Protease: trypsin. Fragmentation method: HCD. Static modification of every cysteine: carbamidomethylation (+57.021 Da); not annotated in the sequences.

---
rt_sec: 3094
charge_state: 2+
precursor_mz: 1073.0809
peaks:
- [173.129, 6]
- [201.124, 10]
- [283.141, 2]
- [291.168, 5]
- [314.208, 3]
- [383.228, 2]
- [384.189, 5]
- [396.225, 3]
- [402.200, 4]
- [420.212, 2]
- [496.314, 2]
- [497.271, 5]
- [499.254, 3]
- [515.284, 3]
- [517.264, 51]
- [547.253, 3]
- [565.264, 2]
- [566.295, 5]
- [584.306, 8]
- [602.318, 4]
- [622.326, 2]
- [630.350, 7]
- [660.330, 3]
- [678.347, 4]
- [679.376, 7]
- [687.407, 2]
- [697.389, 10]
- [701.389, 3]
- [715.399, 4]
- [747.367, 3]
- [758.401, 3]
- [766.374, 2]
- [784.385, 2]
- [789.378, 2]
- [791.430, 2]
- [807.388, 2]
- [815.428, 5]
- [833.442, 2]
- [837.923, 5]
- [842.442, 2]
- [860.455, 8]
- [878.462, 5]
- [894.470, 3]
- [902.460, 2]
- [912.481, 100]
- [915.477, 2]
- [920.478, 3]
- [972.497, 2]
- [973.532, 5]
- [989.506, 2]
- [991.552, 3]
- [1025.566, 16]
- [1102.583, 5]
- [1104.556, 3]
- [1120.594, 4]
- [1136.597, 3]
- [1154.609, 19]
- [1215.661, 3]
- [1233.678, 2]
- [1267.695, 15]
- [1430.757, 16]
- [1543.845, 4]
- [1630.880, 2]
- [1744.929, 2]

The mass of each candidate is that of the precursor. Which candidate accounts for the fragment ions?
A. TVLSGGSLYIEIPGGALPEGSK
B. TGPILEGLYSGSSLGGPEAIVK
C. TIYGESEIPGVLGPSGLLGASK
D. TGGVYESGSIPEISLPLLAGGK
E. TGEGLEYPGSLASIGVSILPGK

A, sequence TVLSGGSLYIEIPGGALPEGSK. A count of matched b and y ions gives 24 for A, 0 for B, 1 for C, 0 for D and 0 for E.

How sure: very strong, 99%
Peak labels: 291.168 y3, 420.212 y4, 517.264 y5, 630.350 y6, 701.389 y7, 758.401 y8, 815.428 y9, 912.481 y10, 1025.566 y11, 1154.609 y12, 1267.695 y13, 1430.757 y14, 1543.845 y15, 1630.880 y16, 1744.929 y18, 201.124 b2, 314.208 b3, 515.284 b6, 602.318 b7, 715.399 b8, 878.462 b9, 991.552 b10, 1120.594 b11, 1233.678 b12, 402.200 y4-H2O, 499.254 y5-H2O, 894.470 y10-H2O, 1136.597 y12-H2O, 383.228 b4-H2O, 497.271 b6-H2O, 584.306 b7-H2O, 697.389 b8-H2O, 860.455 b9-H2O, 973.532 b10-H2O, 1102.583 b11-H2O, 1215.661 b12-H2O, 173.129 a2, 687.407 a8, 283.141 internal PGGA, 396.225 internal PGGAL